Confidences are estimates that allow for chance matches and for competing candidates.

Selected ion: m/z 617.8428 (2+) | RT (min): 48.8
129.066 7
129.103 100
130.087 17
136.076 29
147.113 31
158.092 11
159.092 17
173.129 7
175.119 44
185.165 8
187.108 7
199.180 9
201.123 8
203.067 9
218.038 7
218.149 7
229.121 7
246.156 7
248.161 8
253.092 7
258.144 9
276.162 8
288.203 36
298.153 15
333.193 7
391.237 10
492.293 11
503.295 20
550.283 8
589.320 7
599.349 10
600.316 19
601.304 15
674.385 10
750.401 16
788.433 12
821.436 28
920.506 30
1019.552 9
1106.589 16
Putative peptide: KWVASLGSSATK
Match confidence: 0.99
Modified residues: none | Monoisotopic mass: 1233.6717 Da | Precursor mass error: -0.6 ppm | Matched intensity: 46% | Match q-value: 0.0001
Fragment matches: 129.10 = y1-H2O, 147.11 = y1, 920.51 = y10, 821.44 = y9, 159.09 = immonium W, 130.09 = y1-NH3, 1106.59 = y11, 750.40 = y8, 298.15 = b2-NH3, 258.14 = internal VAS, 550.28 = y6, 248.16 = y2

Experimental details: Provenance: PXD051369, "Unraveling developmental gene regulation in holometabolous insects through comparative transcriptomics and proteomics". Species: Bombyx mori. Conditions of this sample: material: whole animal; time: egg, freshly laid (white); stage: egg. Protein cleavage by trypsin. Spectra from Orbitrap Exploris 480, fragmentation method HCD.